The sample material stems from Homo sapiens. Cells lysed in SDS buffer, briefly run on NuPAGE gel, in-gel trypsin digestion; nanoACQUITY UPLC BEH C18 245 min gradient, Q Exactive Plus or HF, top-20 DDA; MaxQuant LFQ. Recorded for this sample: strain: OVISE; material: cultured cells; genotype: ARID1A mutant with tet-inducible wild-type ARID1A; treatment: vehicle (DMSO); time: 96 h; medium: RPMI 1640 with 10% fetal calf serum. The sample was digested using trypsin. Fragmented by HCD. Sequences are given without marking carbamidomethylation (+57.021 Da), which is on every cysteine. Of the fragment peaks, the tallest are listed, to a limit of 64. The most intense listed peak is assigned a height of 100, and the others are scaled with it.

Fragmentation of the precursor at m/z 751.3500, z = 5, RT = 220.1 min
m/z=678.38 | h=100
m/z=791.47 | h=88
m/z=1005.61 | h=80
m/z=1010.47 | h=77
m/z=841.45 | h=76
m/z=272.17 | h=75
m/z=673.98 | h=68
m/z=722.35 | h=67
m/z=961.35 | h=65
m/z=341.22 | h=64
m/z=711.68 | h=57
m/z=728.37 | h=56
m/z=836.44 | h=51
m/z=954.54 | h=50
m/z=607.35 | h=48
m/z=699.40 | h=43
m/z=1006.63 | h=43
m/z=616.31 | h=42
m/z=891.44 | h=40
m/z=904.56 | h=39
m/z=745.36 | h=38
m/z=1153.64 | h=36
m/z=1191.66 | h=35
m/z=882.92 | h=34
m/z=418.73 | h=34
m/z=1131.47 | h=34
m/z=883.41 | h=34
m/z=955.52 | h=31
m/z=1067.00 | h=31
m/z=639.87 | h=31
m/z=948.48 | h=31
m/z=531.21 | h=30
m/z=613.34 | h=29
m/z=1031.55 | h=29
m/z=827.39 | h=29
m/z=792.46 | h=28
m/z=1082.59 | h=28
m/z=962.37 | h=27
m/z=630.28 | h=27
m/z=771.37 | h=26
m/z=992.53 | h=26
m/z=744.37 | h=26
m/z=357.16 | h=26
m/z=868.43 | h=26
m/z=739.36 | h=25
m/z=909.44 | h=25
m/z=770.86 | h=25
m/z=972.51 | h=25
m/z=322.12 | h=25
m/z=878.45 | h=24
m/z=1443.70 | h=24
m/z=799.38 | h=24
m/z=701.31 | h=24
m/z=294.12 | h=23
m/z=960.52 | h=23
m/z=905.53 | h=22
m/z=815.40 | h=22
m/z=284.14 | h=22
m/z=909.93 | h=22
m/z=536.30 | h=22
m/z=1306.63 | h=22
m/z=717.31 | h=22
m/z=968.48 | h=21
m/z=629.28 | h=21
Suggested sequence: GLPWSCSVEDVQNFLSDCTIHDGAAGVHFIYTR selected as M+1
Match confidence: 50%
Not ruled out: GLPWSCSVEDVQN[Deamidated]FLSDCTIHDGAAGVHFIYTR (confidence 25%); GLPWSCSVEDVQ[Deamidated]NFLSDCTIHDGAAGVHFIYTR (confidence 15%)
From protein: Heterogeneous nuclear ribonucleoprotein F (HNRNPF, P52597)
Location: 17-49
Observed mass: 3751.714 Da (M+1 peak)
Peaks accounted for for the first candidate:
m/z=678.38 | h=100 | annotation=?
m/z=791.47 | h=88 | annotation=?
m/z=1005.61 | h=80 | annotation=?
m/z=1010.47 | h=77 | annotation=y18 2+
m/z=841.45 | h=76 | annotation=?
m/z=272.17 | h=75 | annotation=?
m/z=673.98 | h=68 | annotation=y18 3+
m/z=722.35 | h=67 | annotation=y13 2+
m/z=961.35 | h=65 | annotation=?
m/z=341.22 | h=64 | annotation=?
m/z=711.68 | h=57 | annotation=y19 3+
m/z=728.37 | h=56 | annotation=?
m/z=836.44 | h=51 | annotation=y6
m/z=954.54 | h=50 | annotation=?
m/z=607.35 | h=48 | annotation=?
m/z=699.40 | h=43 | annotation=y5
m/z=1006.63 | h=43 | annotation=?
m/z=616.31 | h=42 | annotation=?
m/z=891.44 | h=40 | annotation=?
m/z=904.56 | h=39 | annotation=?
m/z=745.36 | h=38 | annotation=?
m/z=1153.64 | h=36 | annotation=?
m/z=1191.66 | h=35 | annotation=?
m/z=882.92 | h=34 | annotation=?
m/z=418.73 | h=34 | annotation=y6 2+
m/z=1131.47 | h=34 | annotation=b10
m/z=883.41 | h=34 | annotation=?
m/z=955.52 | h=31 | annotation=?
m/z=1067.00 | h=31 | annotation=y19 2+
m/z=639.87 | h=31 | annotation=?
m/z=948.48 | h=31 | annotation=?
m/z=531.21 | h=30 | annotation=?
m/z=613.34 | h=29 | annotation=?
m/z=1031.55 | h=29 | annotation=?
m/z=827.39 | h=29 | annotation=?
m/z=792.46 | h=28 | annotation=?
m/z=1082.59 | h=28 | annotation=?
m/z=962.37 | h=27 | annotation=?
m/z=630.28 | h=27 | annotation=?
m/z=771.37 | h=26 | annotation=?
m/z=992.53 | h=26 | annotation=y8
m/z=744.37 | h=26 | annotation=?
m/z=357.16 | h=26 | annotation=?
m/z=868.43 | h=26 | annotation=?
m/z=739.36 | h=25 | annotation=?
m/z=909.44 | h=25 | annotation=y16 2+
m/z=770.86 | h=25 | annotation=?
m/z=972.51 | h=25 | annotation=?
m/z=322.12 | h=25 | annotation=?
m/z=878.45 | h=24 | annotation=?
m/z=1443.70 | h=24 | annotation=y13
m/z=799.38 | h=24 | annotation=?
m/z=701.31 | h=24 | annotation=b6
m/z=294.12 | h=23 | annotation=?
m/z=960.52 | h=23 | annotation=?
m/z=905.53 | h=22 | annotation=?
m/z=815.40 | h=22 | annotation=?
m/z=284.14 | h=22 | annotation=?
m/z=909.93 | h=22 | annotation=?
m/z=536.30 | h=22 | annotation=?
m/z=1306.63 | h=22 | annotation=y12
m/z=717.31 | h=22 | annotation=?
m/z=968.48 | h=21 | annotation=?
m/z=629.28 | h=21 | annotation=?